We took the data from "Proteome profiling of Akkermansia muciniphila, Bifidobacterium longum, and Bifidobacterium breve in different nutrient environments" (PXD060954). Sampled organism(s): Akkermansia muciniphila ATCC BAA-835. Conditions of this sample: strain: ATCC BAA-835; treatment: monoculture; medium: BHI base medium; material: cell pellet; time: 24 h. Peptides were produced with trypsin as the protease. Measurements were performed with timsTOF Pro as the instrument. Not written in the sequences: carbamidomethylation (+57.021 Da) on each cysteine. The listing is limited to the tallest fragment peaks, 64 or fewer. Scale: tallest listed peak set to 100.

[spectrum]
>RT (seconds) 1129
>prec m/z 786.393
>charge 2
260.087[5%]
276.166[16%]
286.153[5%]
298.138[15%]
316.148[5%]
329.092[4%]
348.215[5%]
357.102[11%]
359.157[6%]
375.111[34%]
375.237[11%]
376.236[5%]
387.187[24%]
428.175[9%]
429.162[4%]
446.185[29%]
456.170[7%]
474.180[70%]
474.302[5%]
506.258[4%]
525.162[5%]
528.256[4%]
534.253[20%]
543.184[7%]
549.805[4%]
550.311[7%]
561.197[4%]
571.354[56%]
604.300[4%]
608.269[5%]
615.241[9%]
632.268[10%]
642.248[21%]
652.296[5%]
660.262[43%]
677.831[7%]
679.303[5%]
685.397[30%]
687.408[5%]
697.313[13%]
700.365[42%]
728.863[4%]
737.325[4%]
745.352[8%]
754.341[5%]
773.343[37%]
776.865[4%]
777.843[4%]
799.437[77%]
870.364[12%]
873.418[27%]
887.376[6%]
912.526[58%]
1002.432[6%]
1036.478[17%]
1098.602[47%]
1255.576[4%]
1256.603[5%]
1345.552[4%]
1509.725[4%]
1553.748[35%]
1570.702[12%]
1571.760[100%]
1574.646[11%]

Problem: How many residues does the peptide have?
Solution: A total of 14 residues.

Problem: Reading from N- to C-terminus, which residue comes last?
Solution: Arginine (R)

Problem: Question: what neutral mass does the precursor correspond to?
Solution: From (m/z − 1.00728) × 2 we get 1570.771 Da.

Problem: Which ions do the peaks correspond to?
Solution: 260.09 (b3), 276.17 (y2), 286.15 (int. VW), 357.10 (b4-H2O), 359.16 (int. GSDV), 375.11 (b4), 375.24 (y3), 446.19 (a5), 456.17 (b5-H2O), 474.18 (b5), 474.30 (y4), 528.26 (int. WLNN), 549.81 (y9 2+), 571.35 (y5), 632.27 (a6), 642.25 (b6-H2O), 660.26 (b6), 685.40 (y6), 700.37 (y12 2+), 745.35 (a7), 773.34 (b7), 799.44 (y7), 870.36 (b8-NH3), 887.38 (b8), 912.53 (y8), 1098.60 (y9)

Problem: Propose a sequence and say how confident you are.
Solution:
  N(deam)GSDVWLNNPVVTR - 99%